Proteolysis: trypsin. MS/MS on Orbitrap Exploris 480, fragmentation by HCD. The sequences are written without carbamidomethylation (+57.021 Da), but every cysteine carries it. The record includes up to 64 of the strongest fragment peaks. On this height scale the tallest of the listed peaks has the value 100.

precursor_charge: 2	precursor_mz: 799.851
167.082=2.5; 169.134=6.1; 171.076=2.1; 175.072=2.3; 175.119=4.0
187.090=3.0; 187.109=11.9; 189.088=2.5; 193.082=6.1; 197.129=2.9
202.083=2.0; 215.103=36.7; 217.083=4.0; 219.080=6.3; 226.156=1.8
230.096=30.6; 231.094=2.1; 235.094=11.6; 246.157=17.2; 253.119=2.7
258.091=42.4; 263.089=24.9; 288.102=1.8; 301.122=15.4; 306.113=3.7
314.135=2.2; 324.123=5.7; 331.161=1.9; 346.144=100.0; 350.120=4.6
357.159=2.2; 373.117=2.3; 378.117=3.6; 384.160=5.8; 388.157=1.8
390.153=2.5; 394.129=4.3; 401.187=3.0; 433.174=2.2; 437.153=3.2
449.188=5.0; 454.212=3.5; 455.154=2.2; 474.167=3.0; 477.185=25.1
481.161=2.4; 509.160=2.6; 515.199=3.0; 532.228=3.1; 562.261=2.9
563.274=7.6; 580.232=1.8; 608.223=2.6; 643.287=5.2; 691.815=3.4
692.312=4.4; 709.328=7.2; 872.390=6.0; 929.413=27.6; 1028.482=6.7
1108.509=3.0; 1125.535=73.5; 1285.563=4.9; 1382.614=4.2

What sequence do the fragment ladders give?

Precursor m/z 799.851 at 2+ works out to 1597.687 Da neutral mass.

Stepping through the y ions from the C-terminus, beginning from water plus a proton (19.018):
y1 175.119: +156.101 = R
y2 246.157: +71.038 = A
y? 562.261: +316.104 = a gap of unknown composition
y? 709.328: +147.067 = F
y? 872.390: +163.062 = Y
y? 929.413: +57.023 = G
y? 1028.482: +99.069 = V
y? 1125.535: +97.053 = P
y? 1285.563: +160.028 = C(+57.02)
y? 1382.614: +97.051 = P
Last y ion to whole peptide (MH+): 216.08 = possibly D + T, or E + S (order not shown)

Series: b; read from: N-terminus; start: a proton (1.007):
b2 217.083: +216.076 = possibly D + T, or E + S (order not shown)
b3 314.135: +97.052 = P
b4 474.167: +160.032 = C(+57.02)

Putting the steps together: <216.076>PCPVGYF<316.104>AR. This is not a full sequence.

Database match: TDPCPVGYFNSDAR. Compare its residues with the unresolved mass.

216.076 Da is TD, whose residues add up to 216.075.
316.104 Da is NSD, whose residues add up to 316.102.
Peptide mass: 1597.683 Da (calculated).

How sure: very high, 99%
Ions assigned:
| m/z | ion |
|---|---|
| 175.119 | y1+ |
| 189.088 | a2+ |
| 217.083 | b2+ |
| 246.157 | y2+ |
| 314.135 | b3+ |
| 357.159 | int. CPV |
| 373.117 | int. DPC |
| 454.212 | int. PCPV |
| 474.167 | b4+ |
| 562.261 | y5+ |
| 563.274 | y10++ |
| 643.287 | y11++ |
| 691.815 | y12++ |
| 692.312 | y12++ iso1 |
| 709.328 | y6+ |
| 872.390 | y7+ |
| 929.413 | y8+ |
| 1028.482 | y9+ |
| 1108.509 | y10-NH3+ |
| 1125.535 | y10+ |
| 1285.563 | y11+ |
| 1382.614 | y12+ |